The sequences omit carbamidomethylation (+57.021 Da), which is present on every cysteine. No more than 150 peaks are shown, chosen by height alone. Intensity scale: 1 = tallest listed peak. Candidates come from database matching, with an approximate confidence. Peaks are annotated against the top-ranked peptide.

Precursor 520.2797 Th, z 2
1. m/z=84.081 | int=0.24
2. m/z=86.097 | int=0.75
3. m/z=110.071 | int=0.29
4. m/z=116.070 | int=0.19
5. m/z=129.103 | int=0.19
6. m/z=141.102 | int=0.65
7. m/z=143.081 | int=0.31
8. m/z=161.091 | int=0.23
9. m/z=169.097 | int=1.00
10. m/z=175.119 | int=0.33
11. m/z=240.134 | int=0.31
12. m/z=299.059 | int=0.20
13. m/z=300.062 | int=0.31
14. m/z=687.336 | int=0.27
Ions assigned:
  169.097 b2
  86.097 imm. L/I
  141.102 a2
  175.119 y1
  240.134 b3
  143.081 internal AA
  687.336 y7
Putative IDs:
- APAIAASPADR [90%]
Chemical formula: C44H74N14O15
Monoisotopic mass: 1038.5458 Da
Error: -0.9 ppm
Share of listed intensity explained: 69%
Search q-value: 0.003
Order taken from the database: A1-P2, A5-D10

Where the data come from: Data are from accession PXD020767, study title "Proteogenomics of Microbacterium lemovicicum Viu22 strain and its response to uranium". Biological source: Microbacterium sp. LEw-1055. Recorded for this sample: strain: Viu22. The protease used was trypsin. Data acquired on Q Exactive HF.